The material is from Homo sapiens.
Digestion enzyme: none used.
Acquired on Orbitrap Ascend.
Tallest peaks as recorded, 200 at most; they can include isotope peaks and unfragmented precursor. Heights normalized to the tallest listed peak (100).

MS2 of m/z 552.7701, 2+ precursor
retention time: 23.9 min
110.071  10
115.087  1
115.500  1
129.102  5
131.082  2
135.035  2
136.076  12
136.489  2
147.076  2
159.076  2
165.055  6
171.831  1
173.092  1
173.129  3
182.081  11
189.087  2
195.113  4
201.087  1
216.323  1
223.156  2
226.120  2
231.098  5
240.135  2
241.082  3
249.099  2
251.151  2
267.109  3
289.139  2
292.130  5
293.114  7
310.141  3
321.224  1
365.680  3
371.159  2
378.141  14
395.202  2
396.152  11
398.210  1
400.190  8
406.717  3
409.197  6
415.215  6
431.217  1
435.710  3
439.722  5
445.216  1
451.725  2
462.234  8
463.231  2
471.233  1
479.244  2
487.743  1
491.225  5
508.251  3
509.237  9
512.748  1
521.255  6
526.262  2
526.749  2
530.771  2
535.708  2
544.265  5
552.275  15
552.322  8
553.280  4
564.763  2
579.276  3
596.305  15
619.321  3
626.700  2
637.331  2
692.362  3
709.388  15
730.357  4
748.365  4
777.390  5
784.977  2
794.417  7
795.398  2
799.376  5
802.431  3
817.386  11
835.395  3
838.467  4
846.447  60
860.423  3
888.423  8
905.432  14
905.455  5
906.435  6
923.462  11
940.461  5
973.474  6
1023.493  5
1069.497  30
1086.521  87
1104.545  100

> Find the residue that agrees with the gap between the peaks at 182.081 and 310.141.
Spacing 128.060 -> glutamine (Q), residue mass 128.059.

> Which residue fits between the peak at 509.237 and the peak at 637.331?
The gap is 128.094, which matches lysine (K), residue mass 128.095.

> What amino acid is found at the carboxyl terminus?
It is tyrosine (Y).

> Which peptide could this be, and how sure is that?
EEHLKSAQY
Match confidence: very strong, 99%

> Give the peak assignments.
182.081 = y1; 310.141 = y2; 596.305 = y5; 709.388 = y6; 846.447 = y7; 396.152 = b3; 509.237 = b4; 637.331 = b5; 795.398 = b7; 923.462 = b8; 462.234 = b8^2+; 292.130 = y2-18; 293.114 = y2-17; 579.276 = y5-17; 692.362 = y6-17; 415.215 = y7-17^2+; 479.244 = y8-18^2+; 241.082 = b2-18; 378.141 = b3-18; 491.225 = b4-18; 619.321 = b5-18; 777.390 = b7-18; 905.455 = b8-18; 231.098 = a2; 110.071 = immonium H; 136.076 = immonium Y

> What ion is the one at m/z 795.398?
The peak at m/z 795.398 belongs to b7, i.e. the first 7 residues (EEHLKSA), charge 1+.

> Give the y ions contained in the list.
y1, y2, y5, y6 and y7.

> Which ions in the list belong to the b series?
b3, b4, b5, b7 and b8.

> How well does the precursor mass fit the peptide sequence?
By calculation the m/z is 552.7696, which means an error of +0.8 ppm.